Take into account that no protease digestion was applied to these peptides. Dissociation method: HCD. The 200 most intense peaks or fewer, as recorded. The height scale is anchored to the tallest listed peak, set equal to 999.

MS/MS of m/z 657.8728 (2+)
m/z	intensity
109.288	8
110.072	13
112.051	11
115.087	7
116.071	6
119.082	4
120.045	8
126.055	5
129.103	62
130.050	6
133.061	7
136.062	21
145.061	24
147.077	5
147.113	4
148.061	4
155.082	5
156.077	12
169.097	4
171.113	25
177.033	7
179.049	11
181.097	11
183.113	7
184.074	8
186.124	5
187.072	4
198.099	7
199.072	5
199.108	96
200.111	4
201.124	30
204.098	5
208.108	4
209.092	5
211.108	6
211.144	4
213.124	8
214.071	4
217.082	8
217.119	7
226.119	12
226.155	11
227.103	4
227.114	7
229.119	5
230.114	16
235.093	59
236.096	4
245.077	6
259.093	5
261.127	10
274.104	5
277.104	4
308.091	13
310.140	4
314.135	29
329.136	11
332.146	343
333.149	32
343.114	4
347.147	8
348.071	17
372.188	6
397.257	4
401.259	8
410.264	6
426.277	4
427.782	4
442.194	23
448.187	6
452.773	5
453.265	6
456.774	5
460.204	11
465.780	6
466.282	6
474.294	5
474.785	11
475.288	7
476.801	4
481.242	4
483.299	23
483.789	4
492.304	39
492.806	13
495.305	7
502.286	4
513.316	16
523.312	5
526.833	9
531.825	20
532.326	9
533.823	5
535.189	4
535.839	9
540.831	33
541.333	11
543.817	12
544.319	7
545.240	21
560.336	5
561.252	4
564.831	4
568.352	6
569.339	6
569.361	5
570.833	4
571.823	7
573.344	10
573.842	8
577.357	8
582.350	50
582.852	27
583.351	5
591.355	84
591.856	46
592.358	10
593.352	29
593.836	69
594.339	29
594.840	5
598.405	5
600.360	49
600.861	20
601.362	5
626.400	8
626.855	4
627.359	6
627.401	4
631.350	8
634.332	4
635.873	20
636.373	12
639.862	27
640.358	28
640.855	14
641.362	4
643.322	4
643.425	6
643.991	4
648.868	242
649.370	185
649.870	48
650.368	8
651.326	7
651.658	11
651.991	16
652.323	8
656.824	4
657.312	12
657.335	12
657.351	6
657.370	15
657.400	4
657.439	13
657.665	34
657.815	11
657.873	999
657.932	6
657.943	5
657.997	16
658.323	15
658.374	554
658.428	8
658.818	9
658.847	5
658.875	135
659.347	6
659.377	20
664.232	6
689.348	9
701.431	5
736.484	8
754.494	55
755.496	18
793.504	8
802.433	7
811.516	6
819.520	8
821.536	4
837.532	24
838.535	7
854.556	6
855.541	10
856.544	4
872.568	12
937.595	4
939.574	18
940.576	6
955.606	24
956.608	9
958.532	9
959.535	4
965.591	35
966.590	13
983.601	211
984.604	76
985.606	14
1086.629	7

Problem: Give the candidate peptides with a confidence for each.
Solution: EVKRLKTQPTD [high]

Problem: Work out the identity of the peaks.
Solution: int(PT-CO) at 171.11; int(PT-H2O) at 181.10; int(PT) at 199.11; int(PT) M+1 at 200.11; a2 at 201.12; b2-H2O at 211.11; y2-H2O at 217.08; int(QP) at 226.12; b2 at 229.12; int(TQ) at 230.11; y2 at 235.09; y2 M+1 at 236.10; y3-H2O at 314.14; y3 at 332.15; y3 M+1 at 333.15; y4-H2O at 442.19; y4 at 460.20; b8-H2O^2+ at 483.30; b8-NH3^2+ at 483.79; b8^2+ at 492.30; b8^2+ M+1 at 492.81; b4-H2O at 495.31; b4 at 513.32; b9-H2O^2+ at 531.83; b9-H2O^2+ M+1 at 532.33; b9^2+ at 540.83; b9^2+ M+1 at 541.33; y9^2+ at 543.82; y9^2+ M+1 at 544.32; y5 at 561.25; b10-H2O^2+ at 582.35; b10-H2O^2+ M+1 at 582.85; b10-H2O^2+ M+2 at 583.35; b10^2+ at 591.36; b10^2+ M+1 at 591.86; b10^2+ M+2 at 592.36; y10^2+ at 593.35; a5 at 598.41; b5 at 626.40; b5 M+1 at 627.40; parent-H2O^2+ at 648.87; parent-H2O^2+ M+1 at 649.37; parent-H2O^2+ M+2 at 649.87; parent-H2O^2+ M+3 at 650.37; parent^2+ at 657.87; y6 at 689.35; b6-H2O at 736.48; b6 at 754.49; b6 M+1 at 755.50; y7 at 802.43; b7-H2O at 837.53; b7-H2O M+1 at 838.54; b7 at 855.54; b7 M+1 at 856.54; a8 at 955.61; a8 M+1 at 956.61; y8 at 958.53; y8 M+1 at 959.54; b8-H2O at 965.59; b8-H2O M+1 at 966.59; b8 at 983.60; b8 M+1 at 984.60; b8 M+2 at 985.61; y9 at 1086.63

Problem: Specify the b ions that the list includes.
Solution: b2, b4, b5, b6, b7, b8, b9 and b10.

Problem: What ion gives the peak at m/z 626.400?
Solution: m/z 626.400 is b5: the first 5 residues (EVKRL), charge 1+.

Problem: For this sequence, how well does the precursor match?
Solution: Calculated m/z: 657.8724; error: +0.6 ppm.